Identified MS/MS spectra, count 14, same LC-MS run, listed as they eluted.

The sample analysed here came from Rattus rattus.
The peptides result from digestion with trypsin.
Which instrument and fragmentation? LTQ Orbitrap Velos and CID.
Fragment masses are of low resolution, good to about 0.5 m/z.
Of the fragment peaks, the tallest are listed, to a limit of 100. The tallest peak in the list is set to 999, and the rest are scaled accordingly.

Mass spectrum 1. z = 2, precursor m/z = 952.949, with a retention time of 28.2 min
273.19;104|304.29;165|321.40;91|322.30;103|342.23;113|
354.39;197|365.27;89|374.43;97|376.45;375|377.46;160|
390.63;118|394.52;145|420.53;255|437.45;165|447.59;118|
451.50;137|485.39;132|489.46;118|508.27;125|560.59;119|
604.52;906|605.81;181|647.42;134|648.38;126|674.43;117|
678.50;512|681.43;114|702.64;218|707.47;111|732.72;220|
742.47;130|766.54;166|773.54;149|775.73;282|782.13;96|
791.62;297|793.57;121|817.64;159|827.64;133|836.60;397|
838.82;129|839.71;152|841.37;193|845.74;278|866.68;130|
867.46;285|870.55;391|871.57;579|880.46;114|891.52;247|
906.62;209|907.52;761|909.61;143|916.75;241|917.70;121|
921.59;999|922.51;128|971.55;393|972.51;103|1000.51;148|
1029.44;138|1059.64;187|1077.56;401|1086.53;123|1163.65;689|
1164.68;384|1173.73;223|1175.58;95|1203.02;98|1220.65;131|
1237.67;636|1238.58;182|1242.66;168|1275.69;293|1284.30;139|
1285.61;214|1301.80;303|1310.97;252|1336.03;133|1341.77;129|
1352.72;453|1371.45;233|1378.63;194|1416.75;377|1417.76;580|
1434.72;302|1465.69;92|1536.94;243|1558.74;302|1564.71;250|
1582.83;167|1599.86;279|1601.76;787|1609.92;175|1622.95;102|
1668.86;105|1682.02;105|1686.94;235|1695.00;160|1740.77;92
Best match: (itraq8)-ALDQSDNDM(ox)SAVYR - 0.99
Annotated peaks: {"y3": 437.45, "y6": 742.47, "y8": 971.55, "y9": 1086.53, "y10": 1173.73, "y11": 1301.80, "y12": 1416.75, "b1": 376.45, "b2": 489.46, "b3": 604.52, "b8": 1163.65, "a5": 791.62, "a6": 906.62, "y8 isotope": 972.51, "b8 isotope": 1164.68}

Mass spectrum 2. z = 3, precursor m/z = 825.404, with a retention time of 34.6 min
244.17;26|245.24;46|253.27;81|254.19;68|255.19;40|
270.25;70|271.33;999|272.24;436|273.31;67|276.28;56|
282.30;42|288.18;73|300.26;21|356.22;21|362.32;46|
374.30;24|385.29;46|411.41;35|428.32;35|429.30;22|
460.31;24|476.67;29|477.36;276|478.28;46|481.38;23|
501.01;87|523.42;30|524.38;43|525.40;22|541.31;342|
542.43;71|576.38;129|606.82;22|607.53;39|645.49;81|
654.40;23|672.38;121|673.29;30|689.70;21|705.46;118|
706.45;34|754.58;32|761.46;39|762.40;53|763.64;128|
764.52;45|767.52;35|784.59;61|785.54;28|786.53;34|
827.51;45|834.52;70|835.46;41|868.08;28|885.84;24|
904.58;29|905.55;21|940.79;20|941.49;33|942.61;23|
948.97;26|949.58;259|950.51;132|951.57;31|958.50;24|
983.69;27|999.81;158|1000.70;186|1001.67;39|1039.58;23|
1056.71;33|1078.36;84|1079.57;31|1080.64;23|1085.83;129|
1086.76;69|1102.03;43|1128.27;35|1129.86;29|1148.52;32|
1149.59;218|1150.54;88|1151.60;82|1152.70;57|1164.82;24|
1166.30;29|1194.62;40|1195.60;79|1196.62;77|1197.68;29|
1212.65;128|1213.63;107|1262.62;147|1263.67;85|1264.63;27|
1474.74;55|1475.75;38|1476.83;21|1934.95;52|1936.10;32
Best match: (itraq8)-GDVEEDEAIPDSEQDIRPR - 0.99
Annotated peaks: {"y2": 272.24, "y3": 428.32, "y4": 541.31, "y4^2+": 271.33, "y6": 784.59, "y8": 1000.70, "y8^2+": 501.01, "y10": 1212.65, "y10^2+": 606.82, "y13^2+": 763.64, "y17^2+": 999.81, "b1": 362.32, "b2": 477.36, "b3": 576.38, "b4": 705.46, "b5": 834.52, "b6": 949.58, "b8": 1149.59, "b9": 1262.62, "b11": 1474.74, "b17^2+": 1102.03, "y4-H2O": 523.42, "y4-NH3": 524.38, "y6-NH3": 767.52, "y10-H2O": 1194.62, "y10-NH3": 1195.60, "b15-H2O^2+": 958.50, "b2 isotope": 478.28, "y4 isotope": 542.43, "b4 isotope": 706.45, "y6 isotope": 785.54, "b5 isotope": 835.46, "b6 isotope": 950.51, "y8 isotope": 1001.67, "y10 isotope": 1213.63, "b9 isotope": 1263.67, "b11 isotope": 1475.75}

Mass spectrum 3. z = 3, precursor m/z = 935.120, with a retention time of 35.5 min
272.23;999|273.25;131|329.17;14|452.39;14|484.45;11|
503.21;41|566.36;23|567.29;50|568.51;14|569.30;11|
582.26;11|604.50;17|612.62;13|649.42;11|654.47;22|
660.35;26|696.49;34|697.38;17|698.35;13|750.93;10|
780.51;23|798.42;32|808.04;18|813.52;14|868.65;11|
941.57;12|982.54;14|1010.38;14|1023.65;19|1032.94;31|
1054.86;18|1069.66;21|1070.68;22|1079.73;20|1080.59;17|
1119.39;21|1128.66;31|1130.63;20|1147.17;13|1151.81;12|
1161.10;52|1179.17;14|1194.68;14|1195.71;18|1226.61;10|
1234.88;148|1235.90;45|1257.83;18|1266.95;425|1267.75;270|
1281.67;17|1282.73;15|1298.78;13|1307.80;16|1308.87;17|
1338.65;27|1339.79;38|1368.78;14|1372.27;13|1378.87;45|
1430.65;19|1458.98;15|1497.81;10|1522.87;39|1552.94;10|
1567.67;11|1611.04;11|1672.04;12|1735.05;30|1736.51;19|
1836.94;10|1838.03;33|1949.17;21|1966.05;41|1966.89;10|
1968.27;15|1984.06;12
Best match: (itraq8)-M(ox)DEQRVDLAGSPDQEASGLPDPR - 0.99
Annotated peaks: {"y2": 272.23, "y6": 654.47, "y10": 1069.66, "y21^2+": 1119.39, "b2": 567.29, "b3": 696.49, "b6": 1079.73, "b9": 1378.87, "b11": 1522.87, "b13": 1735.05, "b21^2+": 1266.95, "b3 isotope": 697.38, "b6 isotope": 1080.59}

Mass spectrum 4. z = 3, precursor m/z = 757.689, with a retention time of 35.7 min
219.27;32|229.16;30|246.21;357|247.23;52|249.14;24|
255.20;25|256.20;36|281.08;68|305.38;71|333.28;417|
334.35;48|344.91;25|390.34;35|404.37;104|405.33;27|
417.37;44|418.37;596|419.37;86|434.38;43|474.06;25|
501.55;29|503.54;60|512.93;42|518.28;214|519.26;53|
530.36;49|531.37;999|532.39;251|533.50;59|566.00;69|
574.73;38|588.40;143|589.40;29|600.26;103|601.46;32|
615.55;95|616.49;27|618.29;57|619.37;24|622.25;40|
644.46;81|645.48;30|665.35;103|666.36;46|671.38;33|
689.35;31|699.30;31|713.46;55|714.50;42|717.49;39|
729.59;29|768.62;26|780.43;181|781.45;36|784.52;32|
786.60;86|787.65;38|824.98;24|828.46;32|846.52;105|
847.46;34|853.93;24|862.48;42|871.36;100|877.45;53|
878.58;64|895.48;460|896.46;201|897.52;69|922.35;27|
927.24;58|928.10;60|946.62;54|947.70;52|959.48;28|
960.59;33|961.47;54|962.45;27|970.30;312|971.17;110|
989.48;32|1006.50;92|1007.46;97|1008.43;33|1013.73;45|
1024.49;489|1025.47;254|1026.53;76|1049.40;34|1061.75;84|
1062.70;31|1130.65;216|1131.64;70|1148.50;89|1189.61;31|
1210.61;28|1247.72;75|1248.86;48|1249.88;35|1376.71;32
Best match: (itraq8)-LIGPTC(cam)DSVEDDM(ox)NASAR - 0.99
Annotated peaks: {"y2": 246.21, "y3": 333.28, "y4": 404.37, "y5": 518.28, "y6": 665.35, "y7": 780.43, "y8": 895.48, "y9": 1024.49, "y9^2+": 512.93, "y11": 1210.61, "b1": 418.37, "b2": 531.37, "b3": 588.40, "b5": 786.60, "b6": 946.62, "b7": 1061.75, "b8": 1148.50, "b9": 1247.72, "b10": 1376.71, "b15^2+": 970.30, "y2-NH3": 229.16, "y9-NH3": 1007.46, "b8-H2O": 1130.65, "b9-H2O^2+": 615.55, "a1": 390.34, "y4 isotope": 405.33, "b1 isotope": 419.37, "y5 isotope": 519.26, "b2 isotope": 532.39, "b3 isotope": 589.40, "y6 isotope": 666.36, "y7 isotope": 781.45, "b5 isotope": 787.65, "y8 isotope": 896.46, "y9-NH3 isotope": 1008.43, "y9 isotope": 1025.47, "b7 isotope": 1062.70, "b8-H2O isotope": 1131.64, "b9 isotope": 1248.86}

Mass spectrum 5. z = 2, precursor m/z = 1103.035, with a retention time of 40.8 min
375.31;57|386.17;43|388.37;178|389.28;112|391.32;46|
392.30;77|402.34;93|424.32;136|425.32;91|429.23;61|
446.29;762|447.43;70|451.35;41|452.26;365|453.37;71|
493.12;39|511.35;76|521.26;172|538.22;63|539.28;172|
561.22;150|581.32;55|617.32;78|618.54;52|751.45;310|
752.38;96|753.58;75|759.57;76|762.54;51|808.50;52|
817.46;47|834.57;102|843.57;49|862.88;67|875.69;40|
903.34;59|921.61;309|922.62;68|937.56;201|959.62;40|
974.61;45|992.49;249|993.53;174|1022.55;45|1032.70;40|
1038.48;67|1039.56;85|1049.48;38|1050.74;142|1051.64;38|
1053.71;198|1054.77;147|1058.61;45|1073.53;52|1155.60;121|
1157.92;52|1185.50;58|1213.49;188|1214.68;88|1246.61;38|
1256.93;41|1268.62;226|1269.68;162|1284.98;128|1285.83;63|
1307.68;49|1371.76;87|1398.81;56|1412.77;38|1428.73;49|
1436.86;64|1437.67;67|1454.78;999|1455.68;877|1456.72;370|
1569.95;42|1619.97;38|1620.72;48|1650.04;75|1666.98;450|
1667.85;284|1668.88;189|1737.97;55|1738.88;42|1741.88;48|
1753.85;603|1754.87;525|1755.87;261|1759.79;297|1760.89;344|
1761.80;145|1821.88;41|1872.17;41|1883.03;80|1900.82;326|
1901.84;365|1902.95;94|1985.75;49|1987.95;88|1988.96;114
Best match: (itraq8)-FSPDGELYASGSEDGTLR - 0.99
Annotated peaks: {"y4": 446.29, "y5": 561.22, "y8": 834.57, "y9": 921.61, "y10": 992.49, "y11": 1155.60, "y12": 1268.62, "y14": 1454.78, "y16": 1666.98, "y17": 1753.85, "b1": 452.26, "b2": 539.28, "b4": 751.45, "b5": 808.50, "b6": 937.56, "b7": 1050.74, "b8": 1213.49, "b10": 1371.76, "b11": 1428.73, "b14": 1759.79, "y4-NH3": 429.23, "y8-NH3": 817.46, "y9-H2O": 903.34, "y10-H2O": 974.61, "y14-NH3": 1437.67, "b2-H2O": 521.26, "b7-H2O": 1032.70, "b14-H2O": 1741.88, "a1": 424.32, "a2": 511.35, "a7": 1022.55, "a8": 1185.50, "y4 isotope": 447.43, "b1 isotope": 453.37, "b4 isotope": 752.38, "y9 isotope": 922.62, "y10 isotope": 993.53, "b7 isotope": 1051.64, "b8 isotope": 1214.68, "y12 isotope": 1269.68, "y14 isotope": 1455.68, "y16 isotope": 1667.85, "y17 isotope": 1754.87, "b14 isotope": 1760.89}

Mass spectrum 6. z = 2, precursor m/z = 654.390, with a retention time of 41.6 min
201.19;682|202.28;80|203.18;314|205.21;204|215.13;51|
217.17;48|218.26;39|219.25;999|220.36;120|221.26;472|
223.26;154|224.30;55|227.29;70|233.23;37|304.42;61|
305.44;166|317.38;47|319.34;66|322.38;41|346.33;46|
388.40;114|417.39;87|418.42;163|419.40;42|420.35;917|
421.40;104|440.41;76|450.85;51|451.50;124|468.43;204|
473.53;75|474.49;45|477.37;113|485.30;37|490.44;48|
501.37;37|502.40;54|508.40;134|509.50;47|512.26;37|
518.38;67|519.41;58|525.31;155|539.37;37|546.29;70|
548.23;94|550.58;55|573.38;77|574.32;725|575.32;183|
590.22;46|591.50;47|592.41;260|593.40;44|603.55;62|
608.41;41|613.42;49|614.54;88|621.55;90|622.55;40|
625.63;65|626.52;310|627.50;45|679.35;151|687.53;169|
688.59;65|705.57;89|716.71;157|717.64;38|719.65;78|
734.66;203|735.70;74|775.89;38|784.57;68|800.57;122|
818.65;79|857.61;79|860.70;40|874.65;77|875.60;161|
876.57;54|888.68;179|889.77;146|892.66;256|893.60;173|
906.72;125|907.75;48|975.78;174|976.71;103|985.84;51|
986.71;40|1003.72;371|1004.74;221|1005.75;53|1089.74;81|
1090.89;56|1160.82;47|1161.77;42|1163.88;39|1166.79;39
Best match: (ac)-FNIRNIGK(itraq8) - 0.90
Annotated peaks: {"y1": 451.50, "y2": 508.40, "y3": 621.55, "b3": 417.39, "b4": 573.38, "b5": 687.53, "b6": 800.57, "b7": 857.61, "y2 isotope": 509.50, "y3 isotope": 622.55, "b5 isotope": 688.59}

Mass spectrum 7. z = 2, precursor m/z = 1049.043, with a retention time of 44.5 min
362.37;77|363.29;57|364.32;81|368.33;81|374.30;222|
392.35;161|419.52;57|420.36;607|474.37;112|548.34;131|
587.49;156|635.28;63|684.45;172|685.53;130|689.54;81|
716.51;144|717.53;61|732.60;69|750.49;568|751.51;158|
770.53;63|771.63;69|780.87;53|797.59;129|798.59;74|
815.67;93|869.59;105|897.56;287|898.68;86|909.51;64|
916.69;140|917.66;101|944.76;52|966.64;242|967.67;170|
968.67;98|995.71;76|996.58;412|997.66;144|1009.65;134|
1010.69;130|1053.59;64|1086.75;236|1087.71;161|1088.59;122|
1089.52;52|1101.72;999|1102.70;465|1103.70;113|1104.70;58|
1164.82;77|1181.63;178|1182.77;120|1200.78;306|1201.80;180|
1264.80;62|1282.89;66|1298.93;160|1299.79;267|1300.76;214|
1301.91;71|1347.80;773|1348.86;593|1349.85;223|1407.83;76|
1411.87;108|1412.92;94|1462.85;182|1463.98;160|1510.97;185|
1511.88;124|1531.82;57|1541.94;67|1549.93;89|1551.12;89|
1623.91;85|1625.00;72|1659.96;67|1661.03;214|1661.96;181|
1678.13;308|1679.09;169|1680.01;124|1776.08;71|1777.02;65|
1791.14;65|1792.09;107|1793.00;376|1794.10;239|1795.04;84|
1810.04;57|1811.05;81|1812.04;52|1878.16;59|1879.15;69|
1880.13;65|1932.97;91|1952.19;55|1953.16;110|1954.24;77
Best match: (itraq8)-DQSDFVGQTVELGELR - 0.99
Annotated peaks: {"y4": 474.37, "y5": 587.49, "y6": 716.51, "y7": 815.67, "y8": 916.69, "y10": 1101.72, "y11": 1200.78, "y12": 1347.80, "y13": 1462.85, "y14": 1549.93, "y15": 1678.13, "b1": 420.36, "b2": 548.34, "b4": 750.49, "b5": 897.56, "b6": 996.58, "b7": 1053.59, "b8": 1181.63, "b9": 1282.89, "b11": 1510.97, "b12": 1623.91, "b14": 1810.04, "y7-H2O": 797.59, "y14-H2O": 1531.82, "y15-H2O": 1659.96, "b9-H2O": 1264.80, "b14-NH3": 1793.00, "a1": 392.35, "a5": 869.59, "y6 isotope": 717.53, "b4 isotope": 751.51, "b5 isotope": 898.68, "y8 isotope": 917.66, "b6 isotope": 997.66, "y10 isotope": 1102.70, "y11 isotope": 1201.80, "y12 isotope": 1348.86, "y13 isotope": 1463.98, "b11 isotope": 1511.88, "y14 isotope": 1551.12, "b12 isotope": 1625.00, "y15 isotope": 1679.09, "b14-NH3 isotope": 1794.10}

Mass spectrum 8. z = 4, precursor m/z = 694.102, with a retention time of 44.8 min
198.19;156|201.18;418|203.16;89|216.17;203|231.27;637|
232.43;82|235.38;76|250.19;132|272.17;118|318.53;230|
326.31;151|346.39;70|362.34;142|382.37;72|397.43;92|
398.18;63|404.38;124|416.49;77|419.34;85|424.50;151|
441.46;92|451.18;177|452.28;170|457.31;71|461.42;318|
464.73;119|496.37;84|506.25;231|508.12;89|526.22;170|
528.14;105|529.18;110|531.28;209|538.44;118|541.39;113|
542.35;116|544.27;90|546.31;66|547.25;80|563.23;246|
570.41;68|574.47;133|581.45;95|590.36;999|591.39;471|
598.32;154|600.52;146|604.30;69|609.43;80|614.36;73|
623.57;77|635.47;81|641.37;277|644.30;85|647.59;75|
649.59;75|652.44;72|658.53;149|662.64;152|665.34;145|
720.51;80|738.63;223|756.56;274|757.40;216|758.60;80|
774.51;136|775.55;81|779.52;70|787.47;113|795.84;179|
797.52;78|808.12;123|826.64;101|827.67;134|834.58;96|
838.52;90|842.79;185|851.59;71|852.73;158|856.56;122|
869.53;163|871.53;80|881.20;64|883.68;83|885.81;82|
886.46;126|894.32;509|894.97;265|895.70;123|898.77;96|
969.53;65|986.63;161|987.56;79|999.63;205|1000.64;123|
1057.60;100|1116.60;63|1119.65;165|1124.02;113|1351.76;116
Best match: (itraq8)-GVEPSTEDLSAHM(ox)LPLDSQGASLV - 0.90
Annotated peaks: {"y2": 231.27, "y6": 574.47, "y10": 986.63, "b1": 362.34, "b2": 461.42, "b3": 590.36, "b5": 774.51, "b8": 1119.65, "b14^2+": 894.32, "b16^2+": 999.63, "y9-H2O": 871.53, "y10-NH3": 969.53, "y17^2+ or b14-H2O^2+": 885.81, "b3 isotope": 591.39, "b5 isotope": 775.55, "y10 isotope": 987.56}

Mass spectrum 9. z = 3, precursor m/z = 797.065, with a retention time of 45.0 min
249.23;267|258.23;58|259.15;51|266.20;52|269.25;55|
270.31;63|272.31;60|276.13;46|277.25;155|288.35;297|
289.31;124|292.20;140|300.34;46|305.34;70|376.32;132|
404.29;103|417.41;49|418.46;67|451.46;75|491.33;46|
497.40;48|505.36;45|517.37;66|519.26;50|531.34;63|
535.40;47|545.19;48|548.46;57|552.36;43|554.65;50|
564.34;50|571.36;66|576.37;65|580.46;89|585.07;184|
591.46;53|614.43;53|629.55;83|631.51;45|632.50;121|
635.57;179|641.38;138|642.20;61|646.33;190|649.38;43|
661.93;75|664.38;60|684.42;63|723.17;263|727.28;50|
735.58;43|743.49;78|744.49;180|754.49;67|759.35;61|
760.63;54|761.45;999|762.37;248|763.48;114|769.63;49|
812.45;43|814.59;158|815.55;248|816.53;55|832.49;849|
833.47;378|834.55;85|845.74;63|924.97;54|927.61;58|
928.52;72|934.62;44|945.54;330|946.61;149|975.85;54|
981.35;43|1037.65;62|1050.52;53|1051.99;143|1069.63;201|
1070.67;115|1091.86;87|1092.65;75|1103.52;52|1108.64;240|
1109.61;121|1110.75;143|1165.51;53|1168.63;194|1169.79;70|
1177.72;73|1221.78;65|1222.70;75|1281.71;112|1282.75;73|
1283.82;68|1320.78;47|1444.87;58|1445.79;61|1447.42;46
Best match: (itraq8)-AEGSEYQVLYIADDNEIR - 0.99
Annotated peaks: {"y2": 288.35, "y3": 417.41, "y4": 531.34, "y4^2+": 266.20, "y5": 646.33, "y6": 761.45, "y7": 832.49, "y8": 945.54, "y9": 1108.64, "y10": 1221.78, "y11": 1320.78, "b1": 376.32, "b2": 505.36, "b4": 649.38, "b7": 1069.63, "b8": 1168.63, "b8^2+": 585.07, "b9": 1281.71, "b9^2+": 641.38, "b10": 1444.87, "b10^2+": 723.17, "b16^2+": 1051.99, "y2-H2O": 270.31, "y6-H2O": 743.49, "y6-NH3": 744.49, "y8-H2O": 927.61, "y8-NH3": 928.52, "b4-H2O": 631.51, "b9-H2O^2+": 632.50, "y6 isotope": 762.37, "y7 isotope": 833.47, "y8 isotope": 946.61, "b7 isotope": 1070.67, "y9 isotope": 1109.61, "b8 isotope": 1169.79, "b9 isotope": 1282.75, "b10 isotope": 1445.79}

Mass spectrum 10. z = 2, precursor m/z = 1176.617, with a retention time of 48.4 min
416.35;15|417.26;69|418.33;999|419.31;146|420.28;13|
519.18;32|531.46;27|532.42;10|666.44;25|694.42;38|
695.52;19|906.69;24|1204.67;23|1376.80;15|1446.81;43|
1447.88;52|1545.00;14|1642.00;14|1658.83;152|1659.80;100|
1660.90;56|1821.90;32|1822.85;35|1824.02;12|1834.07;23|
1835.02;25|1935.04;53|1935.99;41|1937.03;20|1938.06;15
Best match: (itraq8)-ILYPDLEEVQTLDNTER - 0.90
Annotated peaks: {"y4": 519.18, "y10": 1204.67, "y12": 1446.81, "y14": 1658.83, "y15": 1821.90, "y16": 1935.04, "b1": 418.33, "b2": 531.46, "b3": 694.42, "b5": 906.69, "b9": 1376.80, "b13": 1834.07, "a3": 666.44, "b1 isotope": 419.31, "b2 isotope": 532.42, "b3 isotope": 695.52, "y14 isotope": 1659.80, "y15 isotope": 1822.85, "b13 isotope": 1835.02, "y16 isotope": 1935.99}

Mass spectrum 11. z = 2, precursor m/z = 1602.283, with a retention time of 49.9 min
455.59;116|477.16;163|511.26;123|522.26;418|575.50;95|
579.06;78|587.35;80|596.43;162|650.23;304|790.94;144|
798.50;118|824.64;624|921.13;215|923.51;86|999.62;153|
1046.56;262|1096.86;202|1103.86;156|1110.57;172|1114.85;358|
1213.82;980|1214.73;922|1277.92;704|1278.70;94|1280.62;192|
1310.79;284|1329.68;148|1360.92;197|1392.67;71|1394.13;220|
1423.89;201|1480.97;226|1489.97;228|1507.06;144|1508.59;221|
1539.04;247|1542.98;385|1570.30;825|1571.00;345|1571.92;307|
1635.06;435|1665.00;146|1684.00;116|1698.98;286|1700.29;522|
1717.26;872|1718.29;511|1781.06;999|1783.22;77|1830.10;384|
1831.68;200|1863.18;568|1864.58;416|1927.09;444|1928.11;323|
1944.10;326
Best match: (itraq8)-DTEM(ox)GQQSLLFQIDYPEIAEGVM(ox)PR - 0.90
Annotated peaks: {"y5": 575.50, "y10": 1114.85, "y15": 1781.06, "b3": 650.23, "b7": 1110.57, "b9": 1310.79, "b10": 1423.89, "b11": 1571.00, "b12": 1698.98, "b14": 1927.09, "y9-H2O": 999.62, "a11": 1542.98, "y11 or y22^2+": 1277.92, "b11 isotope": 1571.92, "b14 isotope": 1928.11}

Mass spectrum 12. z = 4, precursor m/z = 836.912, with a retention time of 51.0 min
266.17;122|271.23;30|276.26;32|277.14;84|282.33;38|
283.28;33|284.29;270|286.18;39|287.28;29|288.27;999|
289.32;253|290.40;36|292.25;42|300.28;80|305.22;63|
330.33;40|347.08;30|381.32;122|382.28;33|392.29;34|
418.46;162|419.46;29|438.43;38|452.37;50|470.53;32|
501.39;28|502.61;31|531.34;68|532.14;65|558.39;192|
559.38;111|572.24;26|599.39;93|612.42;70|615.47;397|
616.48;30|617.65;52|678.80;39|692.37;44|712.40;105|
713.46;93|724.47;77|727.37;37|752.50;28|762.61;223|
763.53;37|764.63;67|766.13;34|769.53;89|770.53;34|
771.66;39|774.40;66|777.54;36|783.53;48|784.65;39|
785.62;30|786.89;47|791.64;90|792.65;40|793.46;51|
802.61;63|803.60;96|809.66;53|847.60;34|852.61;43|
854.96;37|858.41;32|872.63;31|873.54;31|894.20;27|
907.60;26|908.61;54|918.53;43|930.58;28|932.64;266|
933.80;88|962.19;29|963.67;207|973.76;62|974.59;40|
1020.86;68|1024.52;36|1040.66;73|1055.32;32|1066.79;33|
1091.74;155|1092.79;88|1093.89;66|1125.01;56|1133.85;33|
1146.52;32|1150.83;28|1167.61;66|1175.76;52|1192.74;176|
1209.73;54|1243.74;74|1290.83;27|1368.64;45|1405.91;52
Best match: (itraq8)-IIM(ox)IGDGATDM(ox)EAC(cam)PPADAFIGFGGNVIR - 0.99
Annotated peaks: {"y2": 288.27, "y4": 501.39, "y5": 558.39, "y6": 615.47, "y7": 762.61, "y9": 932.64, "y11": 1150.83, "y15^2+": 766.13, "b1": 418.46, "b4": 791.64, "b6": 963.67, "b8": 1091.74, "b9": 1192.74, "b1 isotope": 419.46, "y6 isotope": 616.48, "y7 isotope": 763.53, "b4 isotope": 792.65, "y9 isotope": 933.80, "b8 isotope": 1092.79}

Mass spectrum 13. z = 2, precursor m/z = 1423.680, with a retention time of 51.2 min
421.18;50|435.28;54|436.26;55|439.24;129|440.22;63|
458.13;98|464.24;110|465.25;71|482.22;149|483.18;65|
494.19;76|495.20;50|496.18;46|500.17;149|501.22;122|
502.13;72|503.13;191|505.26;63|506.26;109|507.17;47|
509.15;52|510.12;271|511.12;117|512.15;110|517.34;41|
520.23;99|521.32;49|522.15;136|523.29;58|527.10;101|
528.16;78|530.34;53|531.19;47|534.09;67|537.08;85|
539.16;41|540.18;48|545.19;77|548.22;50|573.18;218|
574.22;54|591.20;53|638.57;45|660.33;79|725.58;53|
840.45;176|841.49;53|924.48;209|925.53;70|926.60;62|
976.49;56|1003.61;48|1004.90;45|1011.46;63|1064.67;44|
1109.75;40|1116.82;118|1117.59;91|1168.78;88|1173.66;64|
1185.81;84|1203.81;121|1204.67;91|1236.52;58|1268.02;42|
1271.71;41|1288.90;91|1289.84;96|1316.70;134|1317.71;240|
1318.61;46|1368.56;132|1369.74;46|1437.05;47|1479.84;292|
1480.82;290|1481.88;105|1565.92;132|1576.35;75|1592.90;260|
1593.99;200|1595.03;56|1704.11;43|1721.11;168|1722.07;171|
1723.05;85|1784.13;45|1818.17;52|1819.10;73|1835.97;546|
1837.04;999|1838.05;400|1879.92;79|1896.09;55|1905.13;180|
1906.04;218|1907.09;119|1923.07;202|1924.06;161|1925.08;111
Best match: (itraq8)-TYRDYLSLYLQDSPEAC(cam)DYGL - 0.99
Annotated peaks: {"y8": 924.48, "y9": 1011.46, "b3": 725.58, "b4": 840.45, "b5": 1003.61, "b6": 1116.82, "b7": 1203.81, "b8": 1316.70, "b9": 1479.84, "b10": 1592.90, "b11": 1721.11, "b12": 1835.97, "b13": 1923.07, "y11-H2O": 1236.52, "b7-H2O": 1185.81, "b12-NH3": 1819.10, "b4 isotope": 841.49, "y8 isotope": 925.53, "b7 isotope": 1204.67, "b9 isotope": 1480.82, "b10 isotope": 1593.99, "b11 isotope": 1722.07, "b13 isotope": 1924.06}

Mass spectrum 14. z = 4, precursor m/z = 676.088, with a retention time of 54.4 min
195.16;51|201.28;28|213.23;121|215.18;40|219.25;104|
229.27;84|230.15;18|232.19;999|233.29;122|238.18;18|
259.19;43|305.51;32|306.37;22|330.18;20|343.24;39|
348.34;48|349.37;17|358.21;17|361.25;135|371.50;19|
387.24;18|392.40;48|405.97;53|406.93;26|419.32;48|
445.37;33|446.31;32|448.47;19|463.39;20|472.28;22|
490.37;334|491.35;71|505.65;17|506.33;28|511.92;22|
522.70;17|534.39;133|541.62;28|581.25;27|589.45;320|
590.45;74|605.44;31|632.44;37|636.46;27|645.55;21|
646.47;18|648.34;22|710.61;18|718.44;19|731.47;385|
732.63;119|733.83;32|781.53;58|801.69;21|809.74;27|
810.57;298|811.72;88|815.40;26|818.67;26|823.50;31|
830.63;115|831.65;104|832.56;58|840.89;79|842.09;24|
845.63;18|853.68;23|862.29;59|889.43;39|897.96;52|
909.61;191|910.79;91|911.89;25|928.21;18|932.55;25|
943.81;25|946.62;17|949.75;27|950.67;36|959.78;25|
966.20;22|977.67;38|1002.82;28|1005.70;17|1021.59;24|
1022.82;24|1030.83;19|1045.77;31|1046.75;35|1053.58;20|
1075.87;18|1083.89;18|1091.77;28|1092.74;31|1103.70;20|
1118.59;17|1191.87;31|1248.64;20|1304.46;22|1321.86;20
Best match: (itraq8)-SAAEM(ox)VLSDDNFASIVAAVEEGR - 0.99
Annotated peaks: {"y2": 232.19, "y3": 361.25, "y4": 490.37, "y5": 589.45, "y7": 731.47, "y8": 830.63, "b1": 392.40, "b2": 463.39, "b3": 534.39, "b5": 810.57, "b6": 909.61, "b7": 1022.82, "b17^2+": 1021.59, "b2-H2O": 445.37, "b4-H2O": 645.55, "b8-H2O": 1091.77, "y4 isotope": 491.35, "y5 isotope": 590.45, "y7 isotope": 732.63, "b5 isotope": 811.72, "b6 isotope": 910.79}